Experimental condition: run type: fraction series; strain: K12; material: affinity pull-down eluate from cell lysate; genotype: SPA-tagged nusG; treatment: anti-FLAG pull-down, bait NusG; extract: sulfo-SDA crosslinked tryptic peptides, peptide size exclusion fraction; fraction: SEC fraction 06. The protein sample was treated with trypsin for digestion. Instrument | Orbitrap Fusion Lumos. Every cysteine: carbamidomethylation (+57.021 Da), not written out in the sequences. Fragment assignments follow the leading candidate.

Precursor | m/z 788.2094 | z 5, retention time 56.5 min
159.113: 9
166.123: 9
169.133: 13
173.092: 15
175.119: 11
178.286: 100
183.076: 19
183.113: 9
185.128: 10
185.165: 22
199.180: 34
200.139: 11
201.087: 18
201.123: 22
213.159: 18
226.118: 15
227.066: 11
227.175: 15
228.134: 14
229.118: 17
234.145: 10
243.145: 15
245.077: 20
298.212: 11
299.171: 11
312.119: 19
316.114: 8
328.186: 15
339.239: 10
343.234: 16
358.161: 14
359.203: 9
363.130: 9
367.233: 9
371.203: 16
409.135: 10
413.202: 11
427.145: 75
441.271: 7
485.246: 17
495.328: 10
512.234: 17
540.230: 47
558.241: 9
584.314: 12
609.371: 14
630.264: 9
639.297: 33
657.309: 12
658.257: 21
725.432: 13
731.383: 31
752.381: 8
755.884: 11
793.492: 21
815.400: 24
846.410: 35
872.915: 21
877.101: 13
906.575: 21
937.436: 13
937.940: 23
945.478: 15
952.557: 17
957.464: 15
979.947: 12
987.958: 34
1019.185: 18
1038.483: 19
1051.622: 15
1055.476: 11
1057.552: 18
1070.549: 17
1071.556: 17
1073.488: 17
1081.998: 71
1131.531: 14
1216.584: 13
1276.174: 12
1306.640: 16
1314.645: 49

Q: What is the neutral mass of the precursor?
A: Applying (m/z − 1.00728) × 5 yields 3936.011 Da.

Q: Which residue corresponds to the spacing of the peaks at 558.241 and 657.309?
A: The residue matching the gap of 99.068 is valine (V), residue mass 99.068.

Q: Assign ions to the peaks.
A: a2 (173.09); b2-H2O (183.08); internal IA (185.13); internal LV-CO (185.17); internal LI-CO (199.18); internal LN-CO (200.14); b2 (201.09); internal DL-CO (201.12); internal LV (213.16); internal ED-H2O (227.07); internal LI (227.18); internal LN (228.13); internal DL (229.12); y2 (234.15); internal NK (243.15); internal ED (245.08); internal LIA (298.21); internal ALN (299.17); b3-H2O (312.12); internal AED (316.11); internal DLV (328.19); internal EDL (358.16); internal PVGI (367.23); y3 (371.20); b4-H2O (427.15); internal DLVL (441.27); y4 (485.25); b5-H2O (540.23); b5 (558.24); y5 (584.31); b6-H2O (639.30); b6 (657.31); y6 (731.38); b7-H2O (752.38); y14++ (815.40); y7 (846.41); y15++ (872.92); y16++ (937.44); y16++ isotope (937.94); y8 (945.48); y17++ (987.96); y18++ (1038.48); y19-NH3++ (1073.49); y19++ (1082.00); y20++ (1131.53); y22++ (1216.58); y24++ (1314.65)

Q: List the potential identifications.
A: EAEDLVLIALNKPVGIVSTTEDGERDNIVDFVNHSK
Confidence in the match: very strong, 99%
Competing matches: n/a

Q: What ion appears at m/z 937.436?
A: At m/z 937.436: y16++, corresponding to the last 16 residues (EDGERDNIVDFVNHSK), charge 2+.

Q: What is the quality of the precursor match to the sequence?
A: Calc. m/z 788.2096, error -0.3 ppm.